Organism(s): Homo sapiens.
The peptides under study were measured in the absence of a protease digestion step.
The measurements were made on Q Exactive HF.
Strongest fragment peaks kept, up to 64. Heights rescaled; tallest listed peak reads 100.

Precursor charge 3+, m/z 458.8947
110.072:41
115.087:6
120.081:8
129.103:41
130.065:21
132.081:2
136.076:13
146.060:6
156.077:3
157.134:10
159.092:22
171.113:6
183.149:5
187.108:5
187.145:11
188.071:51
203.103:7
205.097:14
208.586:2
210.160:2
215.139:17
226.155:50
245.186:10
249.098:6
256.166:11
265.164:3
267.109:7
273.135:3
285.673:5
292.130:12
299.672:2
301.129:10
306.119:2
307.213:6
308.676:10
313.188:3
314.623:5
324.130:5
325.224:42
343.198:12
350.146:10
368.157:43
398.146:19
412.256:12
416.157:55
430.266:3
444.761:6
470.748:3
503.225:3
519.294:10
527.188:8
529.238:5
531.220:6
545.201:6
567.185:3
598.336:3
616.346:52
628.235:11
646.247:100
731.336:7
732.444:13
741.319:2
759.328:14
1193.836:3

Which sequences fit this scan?
TEHYDIPKVSW
How sure: 99%

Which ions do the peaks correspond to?
y1 = 205.097; y2 = 292.130; y4 = 519.294; y5 = 616.346; y5++ = 308.676; b3 = 368.157; b4 = 531.220; b5 = 646.247; b6 = 759.328; y5-H2O = 598.336; y5-H2O++ = 299.672; b3-H2O = 350.146; b5-H2O = 628.235; b5-H2O++ = 314.623; b6-H2O = 741.319; a2 = 203.103; a4 = 503.225; a6 = 731.336; int VS = 187.108; int PK = 226.155; int EH-H2O = 249.098; int EH = 267.109; int HY-CO = 273.135; int HY = 301.129; int PKV = 325.224; int PKVS = 412.256; int HYD = 416.157; int HYDI = 529.238; int EHYD = 545.201; imm H = 110.072; imm Y = 136.076; imm W = 159.092